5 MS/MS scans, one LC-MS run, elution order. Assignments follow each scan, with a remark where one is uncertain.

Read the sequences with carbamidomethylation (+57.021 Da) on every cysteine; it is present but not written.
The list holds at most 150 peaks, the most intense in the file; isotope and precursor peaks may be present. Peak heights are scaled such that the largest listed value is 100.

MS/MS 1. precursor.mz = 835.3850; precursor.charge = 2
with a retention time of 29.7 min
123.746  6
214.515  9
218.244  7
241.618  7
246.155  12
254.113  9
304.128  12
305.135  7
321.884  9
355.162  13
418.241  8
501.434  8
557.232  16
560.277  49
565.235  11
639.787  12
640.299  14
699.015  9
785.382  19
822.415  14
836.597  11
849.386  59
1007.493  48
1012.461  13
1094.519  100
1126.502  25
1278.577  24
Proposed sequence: LTSNQNYGNIAM(+15.99)GDR
Reliability: 0.90
Monoisotopic mass: 1668.7526 Da
Precursor mass error: +1.7 ppm
Cleavages seen: 4 of 14
Explained peaks: 565.235 -> y5 | 640.299 -> b6-H2O | 849.386 -> y8 | 1012.461 -> y9 | 1126.502 -> y10

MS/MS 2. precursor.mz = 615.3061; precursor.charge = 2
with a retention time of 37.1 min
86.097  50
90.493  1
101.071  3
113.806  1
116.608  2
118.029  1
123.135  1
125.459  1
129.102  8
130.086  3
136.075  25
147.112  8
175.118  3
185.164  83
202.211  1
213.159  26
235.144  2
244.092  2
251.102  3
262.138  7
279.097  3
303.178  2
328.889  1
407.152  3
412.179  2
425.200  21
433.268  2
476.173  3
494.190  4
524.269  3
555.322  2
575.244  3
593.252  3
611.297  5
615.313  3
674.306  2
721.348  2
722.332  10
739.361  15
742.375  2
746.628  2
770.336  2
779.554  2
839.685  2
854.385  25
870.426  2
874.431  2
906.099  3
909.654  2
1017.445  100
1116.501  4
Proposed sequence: LVYDQSVYDK
Reliability: 0.99
Monoisotopic mass: 1228.5976 Da
Precursor mass error: +0.1 ppm
Cleavages seen: 8 of 9
Explained peaks: 86.097 -> imm. L/I | 101.071 -> imm. Q | 129.102 -> y1-H2O | 130.086 -> y1-NH3 | 136.075 -> imm. Y | 147.112 -> y1 | 185.164 -> a2 | 213.159 -> b2 | 244.092 -> int DQ | 251.102 -> int YD-CO | 262.138 -> y2 | 279.097 -> int YD | 407.152 -> int YDQ | 425.200 -> y3 | 524.269 -> y4 | 611.297 -> y5 | 721.348 -> y6-H2O | 722.332 -> y6-NH3 | 739.361 -> y6 | 854.385 -> y7 | 1017.445 -> y8

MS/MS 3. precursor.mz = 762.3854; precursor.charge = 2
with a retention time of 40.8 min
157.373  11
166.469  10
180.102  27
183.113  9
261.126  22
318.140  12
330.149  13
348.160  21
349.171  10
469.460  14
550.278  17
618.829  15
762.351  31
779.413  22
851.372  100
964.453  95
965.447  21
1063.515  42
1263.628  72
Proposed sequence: IM(+15.99)SLVIGSEQTDSK
Reliability: 0.90
Monoisotopic mass: 1522.7549 Da
Precursor mass error: +0.9 ppm
Cleavages seen: 6 of 13
Protein match: CCHC-type domain-containing protein (GSPATT00001483001, A0CWW3)
Explained peaks: 261.126 -> b2 | 330.149 -> b3-H2O | 348.160 -> b3 | 349.171 -> y3 | 851.372 -> y8 | 964.453 -> y9 | 1063.515 -> y10 | 1263.628 -> y12

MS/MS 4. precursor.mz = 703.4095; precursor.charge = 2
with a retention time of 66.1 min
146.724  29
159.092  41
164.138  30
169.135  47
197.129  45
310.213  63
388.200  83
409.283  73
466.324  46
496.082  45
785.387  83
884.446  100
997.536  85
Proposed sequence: LPVVIVPTNYYK
Reliability: 0.45
Other contenders: LPVVLVPTNYYK - 0.45
The I/L forms fit the peaks equally well.
Explained peaks (first sequence): 169.135 -> int PV-CO | 197.129 -> int PV | 310.213 -> b3 | 409.283 -> b4 | 785.387 -> y6 | 884.446 -> y7 | 997.536 -> y8

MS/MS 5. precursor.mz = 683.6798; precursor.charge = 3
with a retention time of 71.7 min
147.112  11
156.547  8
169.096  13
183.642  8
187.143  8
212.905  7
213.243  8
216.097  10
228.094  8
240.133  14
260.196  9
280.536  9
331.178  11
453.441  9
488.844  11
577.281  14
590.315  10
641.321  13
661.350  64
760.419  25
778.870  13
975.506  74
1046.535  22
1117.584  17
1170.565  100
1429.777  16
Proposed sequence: AADGALAAYQAASQVANSELK
Reliability: 0.90
Monoisotopic mass: 2048.0174 Da
Precursor mass error: +0.1 ppm
Cleavages seen: 9 of 20
Protein match: Chromosome undetermined scaffold_26, whole genome shotgun sequence (GSPATT00003902001, A0CS65)
Explained peaks: 147.112 -> y1 | 216.097 -> int SQ | 260.196 -> y2 | 331.178 -> y6++ | 590.315 -> y5 | 641.321 -> b8 | 661.350 -> y6 | 760.419 -> y7 | 975.506 -> y9 | 1046.535 -> y10 | 1117.584 -> y11

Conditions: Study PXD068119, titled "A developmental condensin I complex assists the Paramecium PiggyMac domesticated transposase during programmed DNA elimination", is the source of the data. Taxon: Paramecium tetraurelia. The protease here was trypsin. Spectra from timsTOF Pro 2.